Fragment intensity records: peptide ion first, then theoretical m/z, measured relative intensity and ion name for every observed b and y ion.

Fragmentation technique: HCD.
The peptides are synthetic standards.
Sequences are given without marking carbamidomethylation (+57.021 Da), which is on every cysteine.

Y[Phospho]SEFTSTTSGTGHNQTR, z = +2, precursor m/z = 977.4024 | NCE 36
[175.1190, 12] y1,
[276.1666, 9] y2,
[331.0690, 82] b2,
[460.1116, 10] b3,
[518.2681, 28] y4,
[655.3270, 10] y5,
[712.3485, 42] y6,
[813.3962, 11] y7,
[870.4177, 65] y8,
[957.4497, 100] y9,
[1058.4973, 61] y10,
[1159.5450, 56] y11,
[1246.5770, 81] y12,
[1347.6248, 55] y13,
[1494.6931, 10] y14

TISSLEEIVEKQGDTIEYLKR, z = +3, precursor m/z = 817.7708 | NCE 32
[175.1190, 20] y1,
[215.1390, 48] b2,
[302.1711, 5] b3,
[303.2139, 5] y2,
[389.2031, 4] b4,
[416.2980, 5] y3,
[579.3613, 10] y4,
[631.3297, 5] b6,
[675.8724, 12] y11^2,
[708.4039, 10] y5,
[740.3937, 12] y12^2,
[760.3723, 4] b7,
[789.9279, 15] y13^2,
[821.4880, 5] y6,
[846.4700, 11] y14^2,
[910.9913, 17] y15^2,
[922.5356, 15] y7,
[972.5248, 2] b9,
[975.5126, 29] y16^2,
[1032.0546, 11] y17^2,
[1037.5626, 4] y8,
[1075.5706, 15] y18^2,
[1094.5841, 24] y9,
[1101.5674, 4] b10,
[1119.0867, 100] y19^2,
[1175.6287, 2] y20^2,
[1222.6426, 20] y10,
[1350.7375, 12] y11,
[1479.7802, 13] y12,
[1578.8486, 8] y13

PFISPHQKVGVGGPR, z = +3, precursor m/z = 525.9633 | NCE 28
[175.1190, 2] y1,
[245.1284, 45] b2,
[329.1932, 2] y3,
[340.1818, 2] b6^2,
[358.2125, 9] b3,
[385.2376, 3] y8^2,
[386.2146, 9] y4,
[404.2110, 6] b7^2,
[445.2445, 6] b4,
[449.2669, 4] y9^2,
[468.2585, 10] b8^2,
[485.2831, 4] y5,
[517.7927, 42] b9^2,
[542.3045, 29] y6,
[546.3035, 3] b10^2,
[566.3227, 48] y11^2,
[595.8376, 2] b11^2,
[609.8387, 44] y12^2,
[641.3729, 20] y7,
[666.3807, 100] y13^2,
[679.3562, 5] b6,
[739.9150, 62] y14^2,
[769.4679, 12] y8,
[807.4148, 1] b7,
[897.5265, 7] y9

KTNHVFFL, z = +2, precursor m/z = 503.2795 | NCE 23
[132.1019, 15] y1,
[279.1703, 54] y2,
[364.1979, 27] b6^2,
[426.2387, 12] y3,
[437.7321, 100] b7^2,
[481.2518, 8] b4,
[580.3202, 23] b5,
[727.3886, 54] b6,
[874.4570, 19] b7,
[877.4567, 8] y7

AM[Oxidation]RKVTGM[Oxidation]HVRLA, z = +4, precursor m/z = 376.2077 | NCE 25
[252.1416, 14] b4^2,
[298.1874, 27] y5^2,
[301.6758, 23] b5^2,
[348.8408, 14] b9^3,
[359.2401, 68] y3,
[371.7051, 27] y6^2,
[380.7104, 14] b7^2,
[400.2158, 9] y7^2,
[428.5837, 9] y11^3,
[433.8973, 9] b11^3,
[450.7396, 64] y8^2,
[458.3085, 100] y4,
[477.5955, 23] y12^3,
[500.2738, 14] y9^2,
[503.2759, 14] b4,
[522.7575, 23] b9^2,
[595.3674, 23] y5

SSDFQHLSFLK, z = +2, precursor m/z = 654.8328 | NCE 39
[147.1128, 100] y1,
[175.0713, 14] b2,
[260.1969, 29] y2,
[290.0983, 37] b3,
[372.7238, 3] y6^2,
[407.2653, 9] y3,
[437.1667, 6] b4,
[494.2973, 28] y4,
[565.2253, 3] b5,
[607.3813, 13] y5,
[702.2842, 17] b6,
[744.4403, 21] y6,
[815.3682, 14] b7,
[902.4003, 10] b8,
[1019.5673, 3] y8,
[1049.4686, 2] b9

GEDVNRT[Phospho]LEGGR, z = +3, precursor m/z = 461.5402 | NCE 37
[175.1190, 68] y1,
[187.0713, 72] b2,
[266.1479, 6] y5^2,
[289.1619, 100] y3,
[302.0983, 32] b3,
[418.2045, 61] y4,
[491.7269, 14] y8^2,
[531.2885, 49] y5,
[598.7746, 11] y10^2

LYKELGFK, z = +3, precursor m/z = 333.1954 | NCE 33
[147.1128, 100] y1,
[277.1547, 3] b2,
[294.1812, 48] y2,
[351.2027, 89] y3,
[352.7025, 19] b6^2,
[361.2158, 11] y6^2,
[442.7475, 6] y7^2,
[464.2867, 59] y4,
[534.2922, 14] b4,
[593.3293, 80] y5,
[704.3978, 5] b6,
[721.4243, 42] y6

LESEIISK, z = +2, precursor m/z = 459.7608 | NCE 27
[147.1128, 3] y1,
[234.1448, 16] y2,
[243.1339, 34] b2,
[330.1660, 14] b3,
[347.2289, 13] y3,
[459.2086, 5] b4,
[460.3130, 13] y4,
[572.2926, 4] b5,
[589.3555, 5] y5,
[676.3876, 100] y6,
[805.4302, 39] y7